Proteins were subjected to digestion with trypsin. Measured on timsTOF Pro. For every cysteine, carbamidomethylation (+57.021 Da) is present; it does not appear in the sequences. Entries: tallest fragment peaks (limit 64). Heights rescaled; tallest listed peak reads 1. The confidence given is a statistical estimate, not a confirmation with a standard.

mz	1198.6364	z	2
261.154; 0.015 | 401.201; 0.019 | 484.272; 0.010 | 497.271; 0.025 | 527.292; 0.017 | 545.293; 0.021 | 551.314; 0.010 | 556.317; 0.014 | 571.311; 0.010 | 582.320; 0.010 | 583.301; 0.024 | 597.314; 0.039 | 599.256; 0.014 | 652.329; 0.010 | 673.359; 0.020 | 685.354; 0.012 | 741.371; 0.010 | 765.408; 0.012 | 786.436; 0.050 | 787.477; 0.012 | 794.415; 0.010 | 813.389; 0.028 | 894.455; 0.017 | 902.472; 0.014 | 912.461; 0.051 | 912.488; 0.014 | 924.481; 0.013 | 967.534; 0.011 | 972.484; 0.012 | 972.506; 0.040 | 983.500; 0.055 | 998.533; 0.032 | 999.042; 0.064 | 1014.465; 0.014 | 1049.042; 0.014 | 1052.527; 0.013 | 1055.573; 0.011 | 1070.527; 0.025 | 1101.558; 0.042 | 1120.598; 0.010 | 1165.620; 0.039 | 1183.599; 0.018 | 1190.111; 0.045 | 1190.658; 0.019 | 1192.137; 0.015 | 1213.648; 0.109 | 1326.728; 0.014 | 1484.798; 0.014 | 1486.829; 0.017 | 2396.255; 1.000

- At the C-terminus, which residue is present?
  That is lysine (K).

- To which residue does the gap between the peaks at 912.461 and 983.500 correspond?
  The spacing of 71.039 matches alanine (A), whose residue mass is 71.037.

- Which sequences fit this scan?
  ASELPVSEVASILQADLQNGLNK
Estimated confidence: firm, 99%
Could also be: none in contention

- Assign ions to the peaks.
  261.154 = y2 | 401.201 = b4 | 583.301 = int. PVSEVA | 673.359 = y6 | 786.436 = y7 | 813.389 = b8 | 894.455 = b9-H2O | 912.461 = b9 | 972.506 = y9 | 983.500 = b10 | 998.533 = y19^2 | 999.042 = y19^2 isotope | 1052.527 = b11-H2O | 1070.527 = b11 | 1190.111 = prec-NH3^2 | 1213.648 = y11 | 1326.728 = y12 | 1484.798 = y14 | 2396.255 = prec

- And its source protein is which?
  Calcium-transporting ATPase type 2C member 1 (ATP2C1, P57709), residues 60 to 82.

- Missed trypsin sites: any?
  None present.